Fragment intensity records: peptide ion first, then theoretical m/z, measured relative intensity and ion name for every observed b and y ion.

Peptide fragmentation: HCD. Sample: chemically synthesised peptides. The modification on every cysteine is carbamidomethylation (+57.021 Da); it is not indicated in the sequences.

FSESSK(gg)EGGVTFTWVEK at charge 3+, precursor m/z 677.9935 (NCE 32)
147.113[15] = y1, 235.108[37] = b2, 276.155[28] = y2, 364.150[6] = b3, 375.224[31] = y3, 451.182[5] = b4, 538.214[2] = b5, 561.303[39] = y4, 612.281[3] = b11++, 662.351[68] = y5
747.883[9] = y12++, 780.352[4] = b6, 791.399[9] = y13++, 809.419[54] = y6, 834.915[3] = y14++, 899.436[4] = y15++, 909.395[4] = b7, 910.467[100] = y7, 942.952[4] = y16++, 943.434[5] = b16++
1009.535[10] = y8, 1023.438[12] = b9, 1066.557[16] = y9, 1122.506[4] = b10, 1123.578[54] = y10, 1223.554[3] = b11, 1252.621[32] = y11

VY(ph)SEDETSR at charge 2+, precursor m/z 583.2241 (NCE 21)
175.119[6] = y1, 262.151[3] = y2, 343.105[83] = b2, 363.199[13] = y3, 430.137[7] = b3, 492.241[14] = y4, 559.180[11] = b4, 607.268[17] = y5, 674.207[12] = b5, 736.311[12] = y6
803.250[3] = b6, 823.343[100] = y7, 1066.372[35] = y8

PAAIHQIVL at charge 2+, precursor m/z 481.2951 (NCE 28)
132.102[23] = y1, 169.097[9] = b2, 231.170[15] = y2, 240.134[4] = b3, 309.672[100] = b6++, 353.218[3] = b4, 366.214[70] = b7++, 415.748[19] = b8++, 490.277[14] = b5, 609.372[2] = y5
618.336[29] = b6, 731.420[27] = b7, 793.493[5] = y7, 830.488[18] = b8, 864.530[4] = y8

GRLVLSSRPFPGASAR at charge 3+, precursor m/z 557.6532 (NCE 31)
175.119[48] = y1, 214.130[18] = b2, 246.156[3] = y2, 279.653[16] = y6++, 327.214[3] = b3, 357.219[2] = b7++, 401.714[4] = y8++, 404.225[3] = y4, 426.282[6] = b4, 435.269[89] = b8++
461.247[10] = y5, 523.281[8] = y10++, 557.330[100] = b10++, 566.797[29] = y11++, 623.339[57] = y12++, 626.398[7] = b6, 634.367[10] = b12++, 669.886[14] = b13++, 672.873[36] = y13++, 705.368[7] = y7
713.402[27] = b14++, 729.415[62] = y14++, 748.920[24] = b15++, 802.421[71] = y8

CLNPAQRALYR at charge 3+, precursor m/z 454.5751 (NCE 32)
175.119[11] = y1, 274.122[8] = b2, 338.182[2] = y2, 388.165[4] = b3, 403.735[3] = y6++, 439.254[5] = y7++, 451.266[1] = y3, 487.780[80] = y8++, 522.303[5] = y4, 544.802[100] = y9++
601.344[24] = y10++

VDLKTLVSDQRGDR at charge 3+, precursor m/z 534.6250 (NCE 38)
175.119[39] = y1, 215.103[16] = b2, 316.167[76] = y5++, 328.187[2] = b3, 347.167[8] = y3, 373.681[2] = y6++, 417.197[5] = y7++, 466.731[14] = y8++, 523.273[28] = y9++, 557.329[3] = b5
573.797[100] = y10++, 631.327[4] = y5, 637.844[31] = y11++, 670.413[2] = b6, 694.386[11] = y12++, 751.900[9] = y13++, 833.386[2] = y7